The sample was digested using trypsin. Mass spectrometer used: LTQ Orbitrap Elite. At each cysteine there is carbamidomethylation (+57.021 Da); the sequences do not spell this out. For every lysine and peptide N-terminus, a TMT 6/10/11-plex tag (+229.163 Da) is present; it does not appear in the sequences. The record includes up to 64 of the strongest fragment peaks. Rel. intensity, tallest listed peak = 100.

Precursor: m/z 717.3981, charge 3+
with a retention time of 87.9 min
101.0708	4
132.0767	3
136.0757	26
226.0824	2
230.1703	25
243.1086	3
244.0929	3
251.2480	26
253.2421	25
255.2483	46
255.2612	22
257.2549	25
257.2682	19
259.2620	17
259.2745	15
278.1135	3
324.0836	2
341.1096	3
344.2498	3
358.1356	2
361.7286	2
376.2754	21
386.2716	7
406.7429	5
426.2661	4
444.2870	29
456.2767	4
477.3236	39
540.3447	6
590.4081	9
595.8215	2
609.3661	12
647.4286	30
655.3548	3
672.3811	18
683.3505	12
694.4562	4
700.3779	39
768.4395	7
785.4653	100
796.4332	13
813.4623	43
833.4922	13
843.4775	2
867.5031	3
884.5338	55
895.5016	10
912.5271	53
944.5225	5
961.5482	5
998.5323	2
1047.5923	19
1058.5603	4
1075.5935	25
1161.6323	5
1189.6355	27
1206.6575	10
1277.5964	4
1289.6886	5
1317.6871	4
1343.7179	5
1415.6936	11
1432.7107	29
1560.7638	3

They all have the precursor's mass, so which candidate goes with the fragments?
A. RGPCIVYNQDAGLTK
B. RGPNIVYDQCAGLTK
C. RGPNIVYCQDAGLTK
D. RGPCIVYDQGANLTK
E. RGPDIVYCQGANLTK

Result: A, RGPCIVYNQDAGLTK. Matching the b and y ions to the spectrum gives 16 for A, 8 for B, 12 for C, 11 for D and 7 for E.

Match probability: 99%
Marked peaks: [(101.0708, "Imm-Q"), (136.0757, "Imm-Y"), (230.1703, "tag ion"), (243.1086, "internal NQ"), (244.0929, "internal QD"), (278.1135, "internal YN"), (358.1356, "internal NQD"), (376.2754, "y1"), (386.2716, "b1"), (426.2661, "b2-NH3"), (477.3236, "y2"), (540.3447, "b3"), (590.4081, "y3"), (647.4286, "y4"), (672.3811, "a4"), (683.3505, "b4-NH3"), (700.3779, "b4"), (785.4653, "a5"), (796.4332, "b5-NH3"), (813.4623, "b5"), (833.4922, "y6"), (884.5338, "a6"), (895.5016, "b6-NH3"), (912.5271, "b6"), (944.5225, "y7-NH3"), (961.5482, "y7"), (1047.5923, "a7"), (1058.5603, "b7-NH3"), (1075.5935, "b7"), (1161.6323, "a8"), (1189.6355, "b8"), (1317.6871, "b9"), (1415.6936, "b10-NH3"), (1432.7107, "b10"), (1560.7638, "b12")]